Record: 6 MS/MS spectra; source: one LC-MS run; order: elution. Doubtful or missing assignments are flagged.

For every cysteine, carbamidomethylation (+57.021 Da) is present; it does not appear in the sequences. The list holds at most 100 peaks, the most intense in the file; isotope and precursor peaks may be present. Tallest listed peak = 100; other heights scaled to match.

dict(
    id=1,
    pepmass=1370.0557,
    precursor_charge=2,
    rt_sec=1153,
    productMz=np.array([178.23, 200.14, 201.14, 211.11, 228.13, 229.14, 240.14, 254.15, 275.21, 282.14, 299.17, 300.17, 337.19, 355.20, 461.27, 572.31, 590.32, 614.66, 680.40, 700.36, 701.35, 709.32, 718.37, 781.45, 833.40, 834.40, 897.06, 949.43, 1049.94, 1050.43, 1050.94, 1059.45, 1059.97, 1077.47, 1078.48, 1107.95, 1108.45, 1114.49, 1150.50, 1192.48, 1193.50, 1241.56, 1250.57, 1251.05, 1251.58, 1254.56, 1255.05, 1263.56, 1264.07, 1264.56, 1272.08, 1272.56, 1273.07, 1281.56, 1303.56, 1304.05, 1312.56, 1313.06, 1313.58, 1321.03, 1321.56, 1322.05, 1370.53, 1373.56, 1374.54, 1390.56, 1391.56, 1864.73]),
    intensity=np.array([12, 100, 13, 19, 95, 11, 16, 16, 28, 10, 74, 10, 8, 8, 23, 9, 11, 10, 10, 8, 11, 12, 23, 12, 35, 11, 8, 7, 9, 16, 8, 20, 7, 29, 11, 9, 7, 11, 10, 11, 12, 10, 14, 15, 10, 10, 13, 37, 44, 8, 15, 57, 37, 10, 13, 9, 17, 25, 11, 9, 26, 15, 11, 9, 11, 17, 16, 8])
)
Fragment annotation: 275.21 (y2 +KK), 461.27 (y4 +GE), 590.32 (y5 +E), 718.37 (y6 +Q), 833.40 (y7 +D), 1077.47 (y9 +ED), 1192.48 (y10 +D), 228.13 (b2 +NL), 299.17 (b3 +A), 680.40 (b7), 781.45 (b8 +T), 572.31 (y5-H2O), 700.36 (y6-H2O), 701.35 (y6-NH3), 1059.45 (y9-H2O), 1390.56 (y12-H3PO4), 211.11 (b2-NH3), 282.14 (b3-NH3), 200.14 (a2), 254.15 (int(PGV)), 355.20 (int(PGVT)), 201.14 (a2 M+1), 229.14 (b2 M+1), 834.40 (y7 M+1), 1391.56 (y12-H3PO4 M+1)
Plausible peptides:
  NLAKPGVTS(+79.97)TSDS(+79.97)EDEDDQEGEKK - 0.40
  NLAKPGVTSTS(+79.97)DS(+79.97)EDEDDQEGEKK - 0.25
  NLAKPGVTST(+79.97)SDS(+79.97)EDEDDQEGEKK - 0.20
  NLAKPGVTS(+79.97)TS(+79.97)DSEDEDDQEGEKK - 0.05
From protein: PC4 and SFRS1-interacting protein (Psip1, Q99JF8)

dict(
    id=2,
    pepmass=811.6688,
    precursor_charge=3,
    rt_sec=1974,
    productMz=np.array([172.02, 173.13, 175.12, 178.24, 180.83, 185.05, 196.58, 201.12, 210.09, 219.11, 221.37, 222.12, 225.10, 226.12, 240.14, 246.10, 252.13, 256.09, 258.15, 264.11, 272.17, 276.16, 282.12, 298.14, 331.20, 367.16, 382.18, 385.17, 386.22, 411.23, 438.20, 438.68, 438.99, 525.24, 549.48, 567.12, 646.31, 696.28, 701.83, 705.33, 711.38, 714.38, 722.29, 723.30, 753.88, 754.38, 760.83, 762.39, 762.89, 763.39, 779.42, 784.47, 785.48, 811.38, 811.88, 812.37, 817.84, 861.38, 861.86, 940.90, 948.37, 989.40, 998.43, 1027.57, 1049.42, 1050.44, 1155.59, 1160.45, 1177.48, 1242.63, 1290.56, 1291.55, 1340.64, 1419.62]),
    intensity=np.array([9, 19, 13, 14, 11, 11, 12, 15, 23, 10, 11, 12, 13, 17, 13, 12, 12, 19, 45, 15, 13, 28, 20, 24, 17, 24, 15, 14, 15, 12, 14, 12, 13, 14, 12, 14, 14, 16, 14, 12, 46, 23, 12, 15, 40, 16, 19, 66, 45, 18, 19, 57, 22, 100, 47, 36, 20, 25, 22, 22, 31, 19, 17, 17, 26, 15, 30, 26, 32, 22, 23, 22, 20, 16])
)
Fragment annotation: 276.16 (y2 +EK), 696.28 (y6), 948.37 (y8 +HD), 1049.42 (y9 +T), 1177.48 (y10 +Q), 1290.56 (y11 +L), 1419.62 (y12 +E), 760.83 (y13++ +T), 817.84 (y14++ +N), 861.38 (y15++ +S), 258.15 (y2-H2O), 1160.45 (y10-NH3), 989.40 (y18-NH3++)
Plausible peptides:
  ASS(+79.97)IDSASNTELQTHDMSSDEK - 0.40
  AS(+79.97)SIDSASNTELQTHDMSSDEK - 0.30
  ASSIDS(+79.97)ASNTELQTHDMSSDEK - 0.20
From protein: Lipopolysaccharide-responsive and beige-like anchor protein (Lrba, Q9ESE1)

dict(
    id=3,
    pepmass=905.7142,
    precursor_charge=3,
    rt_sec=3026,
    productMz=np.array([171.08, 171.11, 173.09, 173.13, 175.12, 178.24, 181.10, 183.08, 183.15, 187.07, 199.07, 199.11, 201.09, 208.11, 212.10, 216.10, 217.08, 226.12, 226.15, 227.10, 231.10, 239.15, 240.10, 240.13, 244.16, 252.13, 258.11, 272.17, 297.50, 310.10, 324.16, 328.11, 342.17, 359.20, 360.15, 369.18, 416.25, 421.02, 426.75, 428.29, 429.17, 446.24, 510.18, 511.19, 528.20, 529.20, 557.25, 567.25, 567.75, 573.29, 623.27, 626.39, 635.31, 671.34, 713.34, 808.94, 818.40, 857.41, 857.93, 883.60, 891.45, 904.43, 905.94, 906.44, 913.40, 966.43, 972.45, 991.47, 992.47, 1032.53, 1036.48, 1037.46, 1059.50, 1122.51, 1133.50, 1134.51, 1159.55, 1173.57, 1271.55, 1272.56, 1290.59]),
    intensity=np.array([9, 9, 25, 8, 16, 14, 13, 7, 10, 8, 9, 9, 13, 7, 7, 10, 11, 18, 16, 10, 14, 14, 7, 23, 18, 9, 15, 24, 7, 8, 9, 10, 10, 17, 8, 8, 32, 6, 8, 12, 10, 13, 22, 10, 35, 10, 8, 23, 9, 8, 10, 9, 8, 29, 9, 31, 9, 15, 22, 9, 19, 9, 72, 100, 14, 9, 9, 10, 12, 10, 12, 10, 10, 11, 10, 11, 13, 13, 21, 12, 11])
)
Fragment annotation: 175.12 (y1 +R), 272.17 (y2 +P), 359.20 (y3 +S), 446.24 (y4 +S), 671.34 (y6 +PQ), 1133.50 (y10), 567.25 (y10++), 183.08 (b2 +(-17.03)-QA), 528.20 (b5 +EDT), 913.40 (b9), 510.18 (b5-H2O), 623.27 (b6-H2O), 529.20 (b5 M+1), 567.75 (y10++ M+1), 1134.51 (y10 M+1)
Plausible peptides:
  (-17.03)-QAEDTISNASSQLSS(+79.97)PPTS(+79.97)PQSSPR - 0.40
  (-17.03)-QAEDTISNASSQLS(+79.97)SPPTS(+79.97)PQSSPR - 0.20
  (-17.03)-QAEDTISNASS(+79.97)QLSSPPTS(+79.97)PQSSPR - 0.05
  (-17.03)-QAEDTISNASSQLSS(+79.97)PPT(+79.97)SPQSSPR - 0.05
  another sequence or form - 0.30

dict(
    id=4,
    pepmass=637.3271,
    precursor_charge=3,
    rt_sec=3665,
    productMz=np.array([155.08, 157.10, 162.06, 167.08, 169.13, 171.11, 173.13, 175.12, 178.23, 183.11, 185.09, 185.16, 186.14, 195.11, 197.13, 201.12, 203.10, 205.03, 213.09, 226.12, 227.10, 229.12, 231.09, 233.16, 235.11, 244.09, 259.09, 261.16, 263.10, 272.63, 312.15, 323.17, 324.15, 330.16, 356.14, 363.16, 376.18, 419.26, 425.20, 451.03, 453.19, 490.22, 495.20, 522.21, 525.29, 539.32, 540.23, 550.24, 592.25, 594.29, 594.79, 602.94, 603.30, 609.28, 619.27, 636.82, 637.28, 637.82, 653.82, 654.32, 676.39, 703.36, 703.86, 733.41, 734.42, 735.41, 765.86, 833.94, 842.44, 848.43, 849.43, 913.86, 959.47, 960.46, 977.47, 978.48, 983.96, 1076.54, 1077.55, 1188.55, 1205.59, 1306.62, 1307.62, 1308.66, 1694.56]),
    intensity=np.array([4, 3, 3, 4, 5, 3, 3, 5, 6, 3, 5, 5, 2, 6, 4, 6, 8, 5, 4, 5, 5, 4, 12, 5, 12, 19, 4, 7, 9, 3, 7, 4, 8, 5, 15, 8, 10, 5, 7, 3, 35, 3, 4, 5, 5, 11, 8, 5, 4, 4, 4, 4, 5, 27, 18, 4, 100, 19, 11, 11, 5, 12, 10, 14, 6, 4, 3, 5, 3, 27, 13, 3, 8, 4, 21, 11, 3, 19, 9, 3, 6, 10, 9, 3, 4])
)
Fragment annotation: 1205.59 (b10), 603.30 (b10++), 1306.62 (b11 +T), 653.82 (b11++), 703.36 (b12++ +V), 594.29 (b10-H2O++), 594.79 (b10-H2O++ M+1), 654.32 (b11++ M+1), 703.86 (b12++ M+1), 1307.62 (b11 M+1)
Plausible peptides:
  FKRATTLGSY(+79.97)TVQMVK - 0.45
  FKRAT(+79.97)TLGSYTVQMVK - 0.15
  another sequence or form - 0.40

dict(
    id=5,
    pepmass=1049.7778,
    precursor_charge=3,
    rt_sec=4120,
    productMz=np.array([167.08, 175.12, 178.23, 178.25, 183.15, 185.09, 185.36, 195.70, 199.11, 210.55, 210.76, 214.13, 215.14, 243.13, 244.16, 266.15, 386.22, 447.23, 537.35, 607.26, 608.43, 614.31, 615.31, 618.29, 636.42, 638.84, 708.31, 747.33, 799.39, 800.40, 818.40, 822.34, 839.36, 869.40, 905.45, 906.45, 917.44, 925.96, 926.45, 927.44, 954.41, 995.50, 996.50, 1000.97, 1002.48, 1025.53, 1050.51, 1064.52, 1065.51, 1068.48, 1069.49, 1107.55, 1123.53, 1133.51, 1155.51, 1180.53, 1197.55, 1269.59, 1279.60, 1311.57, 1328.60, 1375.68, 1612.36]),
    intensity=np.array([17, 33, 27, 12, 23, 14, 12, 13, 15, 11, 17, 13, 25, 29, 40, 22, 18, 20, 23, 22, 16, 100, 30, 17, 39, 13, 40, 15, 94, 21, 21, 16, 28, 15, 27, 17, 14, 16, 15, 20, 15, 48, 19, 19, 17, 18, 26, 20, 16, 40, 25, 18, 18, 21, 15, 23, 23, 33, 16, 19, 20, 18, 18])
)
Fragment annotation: 244.16 (y2 +PK), 618.29 (y5 +QDM), 818.40 (y7 +SL), 905.45 (y8 +S), 1068.48 (y9 +Y), 1197.55 (y10 +E), 1328.60 (y11 +M), 243.13 (b2 +LE), 1180.53 (y10-NH3), 1311.57 (y11-NH3), 1025.53 (b9-H3PO4), 215.14 (a2), 906.45 (y8 M+1), 1069.49 (y9 M+1)
Plausible peptides:
  LEET(+79.97)EVRSVAS(+79.97)NQSEMEYSSLQDMPK - 0.25
  LEETEVRS(+79.97)VAS(+79.97)NQSEMEYSSLQDMPK - 0.20
  LEET(+79.97)EVRSVASNQS(+79.97)EMEYSSLQDMPK - 0.20
  LEETEVRS(+79.97)VASNQS(+79.97)EMEYSSLQDMPK - 0.20
  another sequence or form - 0.15

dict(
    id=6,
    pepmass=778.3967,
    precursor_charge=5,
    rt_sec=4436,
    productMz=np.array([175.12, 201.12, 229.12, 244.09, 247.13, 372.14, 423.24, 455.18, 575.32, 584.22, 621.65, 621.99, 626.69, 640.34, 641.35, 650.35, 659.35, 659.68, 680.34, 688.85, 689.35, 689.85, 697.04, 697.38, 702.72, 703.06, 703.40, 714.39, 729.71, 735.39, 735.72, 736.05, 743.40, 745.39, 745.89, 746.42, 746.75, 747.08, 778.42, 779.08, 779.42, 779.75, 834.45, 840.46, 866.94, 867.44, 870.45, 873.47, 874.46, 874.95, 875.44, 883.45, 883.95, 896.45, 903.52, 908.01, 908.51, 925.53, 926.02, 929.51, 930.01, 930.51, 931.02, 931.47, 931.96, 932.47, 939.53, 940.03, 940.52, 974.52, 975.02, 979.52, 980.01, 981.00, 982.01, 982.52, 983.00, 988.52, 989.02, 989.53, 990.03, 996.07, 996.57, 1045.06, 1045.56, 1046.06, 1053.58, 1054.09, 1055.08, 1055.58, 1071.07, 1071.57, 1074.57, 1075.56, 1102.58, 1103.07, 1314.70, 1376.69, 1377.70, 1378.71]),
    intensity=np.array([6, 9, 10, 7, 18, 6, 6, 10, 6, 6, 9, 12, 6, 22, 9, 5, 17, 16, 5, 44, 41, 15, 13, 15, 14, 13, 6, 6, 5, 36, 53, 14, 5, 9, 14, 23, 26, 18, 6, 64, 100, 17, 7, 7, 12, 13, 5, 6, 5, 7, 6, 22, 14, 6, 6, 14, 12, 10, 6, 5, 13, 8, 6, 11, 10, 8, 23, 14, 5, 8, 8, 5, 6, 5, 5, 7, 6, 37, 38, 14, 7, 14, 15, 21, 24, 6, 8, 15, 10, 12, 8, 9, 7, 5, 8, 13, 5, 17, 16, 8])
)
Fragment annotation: 175.12 (y1 +R), 640.34 (y6), 840.46 (y8 +SL), 1074.57 (y10 +PH), 866.94 (y16++), 1314.70 (b14), 929.51 (b19++), 423.24 (b9-H2O++), 745.89 (b16-H2O++), 867.44 (y16++ M+1)
Plausible peptides:
  GDGLVAPRPGSVAHPPHVIPNSPPST(+79.97)PVPHSLPPSPSR - 0.30
  GDGLVAPRPGSVAHPPHVIPNSPPS(+79.97)TPVPHSLPPSPSR - 0.15
  GDGLVAPRPGSVAHPPHVIPNS(+79.97)PPSTPVPHSLPPSPSR - 0.10
  another sequence or form - 0.45

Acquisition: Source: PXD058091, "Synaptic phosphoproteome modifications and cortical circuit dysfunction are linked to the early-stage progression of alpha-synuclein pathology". Taxonomy: Mus musculus. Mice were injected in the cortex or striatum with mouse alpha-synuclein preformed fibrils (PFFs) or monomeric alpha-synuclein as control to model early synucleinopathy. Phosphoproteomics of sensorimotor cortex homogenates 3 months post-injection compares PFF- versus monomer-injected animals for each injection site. Conditions of this sample: strain: C57; material: sensorimotor cortex homogenate; treatment: monomeric alpha-synuclein (control); time: 3 months post-injection; extract: phosphopeptide enrichment (PolyMAC). The proteins were cleaved with trypsin. Peptides were fragmented with HCD and the spectra were recorded on Orbitrap Fusion Lumos.